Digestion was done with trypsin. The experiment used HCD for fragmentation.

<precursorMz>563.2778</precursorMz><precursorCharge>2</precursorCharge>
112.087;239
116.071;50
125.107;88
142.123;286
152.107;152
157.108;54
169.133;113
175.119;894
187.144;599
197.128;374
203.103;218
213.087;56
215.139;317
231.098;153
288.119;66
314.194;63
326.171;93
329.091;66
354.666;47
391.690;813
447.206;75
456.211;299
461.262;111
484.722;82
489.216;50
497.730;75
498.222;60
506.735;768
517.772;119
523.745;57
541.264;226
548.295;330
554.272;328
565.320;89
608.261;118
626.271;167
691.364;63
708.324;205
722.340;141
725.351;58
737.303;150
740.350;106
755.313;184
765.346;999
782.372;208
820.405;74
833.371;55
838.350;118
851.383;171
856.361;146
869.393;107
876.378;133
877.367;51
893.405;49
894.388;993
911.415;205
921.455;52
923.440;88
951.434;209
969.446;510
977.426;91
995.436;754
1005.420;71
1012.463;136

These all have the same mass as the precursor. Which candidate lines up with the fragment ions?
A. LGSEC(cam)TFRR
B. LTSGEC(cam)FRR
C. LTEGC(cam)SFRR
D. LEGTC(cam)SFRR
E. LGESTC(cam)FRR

Option: C; peptide: LTEGC(cam)SFRR. Series b and y, matched ions: 4 for A, 7 for B, 11 for C, 6 for D and 4 for E.

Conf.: 0.99
What each peak is: 112.087 -> imm. R-NH3, 157.108 -> y1-H2O+, 175.119 -> y1+, 187.144 -> a2+, 197.128 -> b2-H2O+, 203.103 -> internal TE-CO, 213.087 -> internal TE-H2O, 215.139 -> b2+, 231.098 -> internal TE, 288.119 -> internal TEG, 314.194 -> y2-NH3+, 326.171 -> b3-H2O+, 354.666 -> y5-NH3++, 391.690 -> y6++, 447.206 -> y7-H2O++, 456.211 -> y7++, 461.262 -> y3-NH3+, 497.730 -> y8-H2O++, 498.222 -> y8-NH3++, 506.735 -> y8++, 548.295 -> y4-NH3+, 554.272 -> precursor-H2O++, 565.320 -> y4+, 708.324 -> y5-NH3+, 725.351 -> y5+, 765.346 -> y6-NH3+, 782.372 -> y6+, 893.405 -> y7-H2O+, 894.388 -> y7-NH3+, 911.415 -> y7+, 923.440 -> a8+, 951.434 -> b8+, 995.436 -> y8-NH3+, 1012.463 -> y8+